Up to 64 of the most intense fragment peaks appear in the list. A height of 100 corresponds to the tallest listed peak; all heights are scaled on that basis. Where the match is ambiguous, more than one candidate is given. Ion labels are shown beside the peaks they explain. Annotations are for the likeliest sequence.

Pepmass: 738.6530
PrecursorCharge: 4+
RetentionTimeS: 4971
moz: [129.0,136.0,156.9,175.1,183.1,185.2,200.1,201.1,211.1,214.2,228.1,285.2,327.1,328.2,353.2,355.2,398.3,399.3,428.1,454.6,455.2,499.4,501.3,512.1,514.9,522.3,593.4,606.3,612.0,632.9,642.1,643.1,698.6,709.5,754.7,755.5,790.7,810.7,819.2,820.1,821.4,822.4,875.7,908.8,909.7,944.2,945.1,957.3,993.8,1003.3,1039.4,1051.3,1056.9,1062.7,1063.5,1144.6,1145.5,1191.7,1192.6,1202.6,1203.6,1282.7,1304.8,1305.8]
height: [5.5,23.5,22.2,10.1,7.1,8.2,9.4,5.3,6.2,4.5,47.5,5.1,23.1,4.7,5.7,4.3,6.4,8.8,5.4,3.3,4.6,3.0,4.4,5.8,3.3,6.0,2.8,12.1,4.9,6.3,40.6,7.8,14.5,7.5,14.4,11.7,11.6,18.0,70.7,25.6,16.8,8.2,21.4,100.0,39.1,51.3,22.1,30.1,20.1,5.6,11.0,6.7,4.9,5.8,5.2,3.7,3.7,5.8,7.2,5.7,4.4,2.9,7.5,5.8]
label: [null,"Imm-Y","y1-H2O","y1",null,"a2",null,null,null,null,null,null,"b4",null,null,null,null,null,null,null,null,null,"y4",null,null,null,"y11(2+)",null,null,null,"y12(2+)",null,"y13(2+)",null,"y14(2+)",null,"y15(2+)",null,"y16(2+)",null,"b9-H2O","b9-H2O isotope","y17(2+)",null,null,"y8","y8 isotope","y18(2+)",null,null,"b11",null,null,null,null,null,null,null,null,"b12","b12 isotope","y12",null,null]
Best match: VLGGDGPDQSIYIGAIIPLGAAEKDGRLR
P(correct): 0.99
Competing matches: none in contention
Monoisotopic mass: 2950.5876 Da
Backbone bonds with an ion: 12 of 28
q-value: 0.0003
Protein match: Membrane-associated guanylate kinase, WW and PDZ domain-containing protein 3 (Magi3, Q9EQJ9)
Position in protein: 743-771
Measured neutral mass: 2950.583 Da
Order not fixed by the main ion series: V1-G4, D5-I11, L19-A21, A22-D25, G26-L28

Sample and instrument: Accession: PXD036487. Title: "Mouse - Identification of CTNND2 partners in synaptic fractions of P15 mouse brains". The sample comes from Mus musculus. Conditions of this sample: strain: Swiss; material: brain synaptic membrane fraction; time: postnatal day 15. The digesting enzyme was trypsin. The mass spectrometer used was Orbitrap Fusion, with HCD as the fragmentation method. Fragment masses are of low resolution, good to about 0.5 m/z.